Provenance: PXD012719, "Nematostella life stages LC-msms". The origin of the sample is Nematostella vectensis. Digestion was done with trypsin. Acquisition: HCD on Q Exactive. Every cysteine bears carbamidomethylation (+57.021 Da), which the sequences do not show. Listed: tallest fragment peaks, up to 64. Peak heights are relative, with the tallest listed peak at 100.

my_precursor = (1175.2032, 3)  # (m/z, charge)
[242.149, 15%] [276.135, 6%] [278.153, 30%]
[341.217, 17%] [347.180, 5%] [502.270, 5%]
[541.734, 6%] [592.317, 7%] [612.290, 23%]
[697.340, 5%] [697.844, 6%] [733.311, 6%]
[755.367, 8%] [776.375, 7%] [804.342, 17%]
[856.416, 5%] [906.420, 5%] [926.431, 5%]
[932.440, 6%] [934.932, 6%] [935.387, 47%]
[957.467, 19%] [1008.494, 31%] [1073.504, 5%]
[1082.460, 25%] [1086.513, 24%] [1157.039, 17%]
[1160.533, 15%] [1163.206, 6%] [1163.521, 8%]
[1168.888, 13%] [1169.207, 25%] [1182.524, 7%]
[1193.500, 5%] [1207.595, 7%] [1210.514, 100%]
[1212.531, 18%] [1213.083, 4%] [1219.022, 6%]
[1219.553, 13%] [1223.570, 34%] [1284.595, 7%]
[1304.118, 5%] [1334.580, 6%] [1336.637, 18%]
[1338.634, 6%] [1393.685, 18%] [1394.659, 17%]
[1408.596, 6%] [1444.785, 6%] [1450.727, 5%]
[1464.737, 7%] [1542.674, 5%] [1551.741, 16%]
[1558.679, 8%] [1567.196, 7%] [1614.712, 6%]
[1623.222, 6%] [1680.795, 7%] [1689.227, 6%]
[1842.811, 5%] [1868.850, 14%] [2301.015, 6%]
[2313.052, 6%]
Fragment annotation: y2 +MK 278.15 | y5 +NSI 592.32 | y6 +Y 755.37 | y7 +T 856.42 | y8 +T 957.47 | y9 +E 1086.51 | y10 +H 1223.57 | y10++ 612.29 | y11 +I 1336.64 | y12 +G 1393.69 | y12++ 697.34 | y13 +A 1464.74 | y14 +S 1551.74 | y14++ 776.38 | y15 +E 1680.80 | y16++ +M 906.42 | y17 +G 1868.85 | y17++ 934.93 | y21 2313.05 | y21++ 1157.04 | b12 1542.67 | b20 2301.02 | b21++ +H 1219.55 | b23++ +ET 1334.58 | b27++ 1567.20 | b29++ +IM 1689.23 | y17-NH3++ 926.43 | y25-H2O++ 1394.66 | b9-H2O 1193.50 | b21-H2O++ 1210.51 | b27-NH3++ 1558.68 | b28-H2O++ 1614.71 | precursor-H2O+++ 1169.21 | int AGI 242.15 | int FQ 276.14 | int PSFLG 502.27 | y12++ isotope 697.84
Hits:
1) (fo)-FRCPEAM(ox)FQPSFLGMESAGIHETTYNSIMK (75%)